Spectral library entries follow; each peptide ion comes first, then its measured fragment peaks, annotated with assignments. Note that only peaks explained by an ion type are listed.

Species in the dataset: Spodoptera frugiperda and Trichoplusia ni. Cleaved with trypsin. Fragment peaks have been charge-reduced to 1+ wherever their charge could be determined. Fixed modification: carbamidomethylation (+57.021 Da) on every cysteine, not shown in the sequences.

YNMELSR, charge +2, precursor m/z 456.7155
1. 136.076,100 "imm. Y"
2. 158.092,2 "y1-NH3"
3. 175.119,11 "y1"
4. 218.096,2 "internal NM-CO"
5. 245.125,6 "y2-NH3"
6. 246.089,3 "internal NM"
7. 250.118,7 "a2"
8. 261.088,16 "b2-NH3"
9. 262.151,12 "y2"
10. 278.114,26 "b2"
11. 358.209,6 "y3-NH3"
12. 374.175,2 "internal MEL"
13. 375.134,2 "internal NME"
14. 375.235,40 "y3"
15. 392.127,5 "b3-NH3"
16. 486.264,7 "y4-H2O"
17. 504.278,39 "y4"
18. 617.308,2 "y5-H2O"
19. 618.296,3 "y5-NH3"
20. 635.318,92 "y5"
21. 732.335,33 "y6-NH3"
22. 749.362,65 "y6"
Certainty: confident, 99%

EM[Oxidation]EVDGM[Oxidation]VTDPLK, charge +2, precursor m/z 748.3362
1. 129.102,7 "y1-H2O"
2. 130.087,6 "y1-NH3"
3. 147.113,12 "y1"
4. 213.087,7 "b2-CH4SO"
5. 259.075,95 "b2-H2O"
6. 277.086,34 "b2"
7. 357.250,100 "y3"
8. 388.119,72 "b3-H2O"
9. 406.132,19 "b3"
10. 472.277,9 "y4"
11. 573.327,12 "y5"
12. 672.390,12 "y6"
13. 812.449,27 "y8-CH4SO"
14. 876.447,21 "y8"
15. 927.483,69 "y9-CH4SO"
16. 973.470,8 "y9-H2O"
17. 991.472,87 "y9"
18. 1026.547,10 "y10-CH4SO"
19. 1090.551,28 "y10"
20. 1155.584,11 "y11-CH4SO"
21. 1202.553,8 "y11-NH3"
22. 1219.579,23 "y11"
Certainty: confident, 99%

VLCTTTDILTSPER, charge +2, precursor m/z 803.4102
1. 133.043,15 "imm. C(cam)"
2. 185.165,26 "a2"
3. 401.215,22 "y3"
4. 488.247,21 "y4"
5. 589.294,15 "y5"
6. 702.378,27 "y6"
7. 815.469,22 "y7"
8. 930.485,21 "y8"
9. 1031.541,25 "y9"
10. 1233.631,100 "y11"
11. 1393.662,51 "y12"
Certainty: confident, 99%

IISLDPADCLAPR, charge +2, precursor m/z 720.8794
1. 157.134,3 "internal LA-CO"
2. 173.128,5 "internal IS-CO"
3. 175.119,2 "y1"
4. 185.129,3 "internal LA"
5. 199.181,25 "a2"
6. 201.124,6 "internal IS"
7. 227.176,12 "b2"
8. 272.173,4 "y2"
9. 296.197,6 "b3-H2O"
10. 314.208,7 "b3"
11. 316.150,4 "internal SLD"
12. 343.209,2 "y3"
13. 429.233,2 "internal ISLD"
14. 616.325,12 "y5"
15. 731.351,3 "y6"
16. 802.392,3 "y7"
17. 899.441,100 "y8"
18. 1014.468,23 "y9"
19. 1127.550,7 "y10"
20. 1214.585,49 "y11"
Certainty: confident, 99%

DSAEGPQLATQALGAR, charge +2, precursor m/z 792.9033
1. 155.081,3 "internal GP"
2. 175.071,2 "a2"
3. 175.119,6 "y1"
4. 185.056,14 "b2-H2O"
5. 201.087,5 "internal AE"
6. 203.066,6 "b2"
7. 226.119,13 "internal PQ"
8. 246.156,2 "y2"
9. 256.093,21 "b3-H2O"
10. 258.108,5 "internal AEG"
11. 274.104,6 "b3"
12. 283.140,10 "internal GPQ"
13. 301.150,2 "internal ATQ"
14. 303.178,11 "y3"
15. 339.204,5 "internal PQL"
16. 396.225,2 "internal GPQL"
17. 416.259,6 "y4"
18. 442.159,2 "b5-H2O"
19. 460.166,2 "b5"
20. 487.299,13 "y5"
21. 554.810,5 "y11-NH3(2+)"
22. 615.356,12 "y6"
23. 716.404,50 "y7"
24. 787.443,100 "y8"
25. 900.528,62 "y9"
26. 1011.557,6 "y10-NH3"
27. 1028.586,14 "y10"
28. 1108.615,2 "y11-NH3"
29. 1125.638,77 "y11"
30. 1165.631,2 "y12-NH3"
31. 1182.661,77 "y12"
32. 1311.689,14 "y13"
Certainty: confident, 99%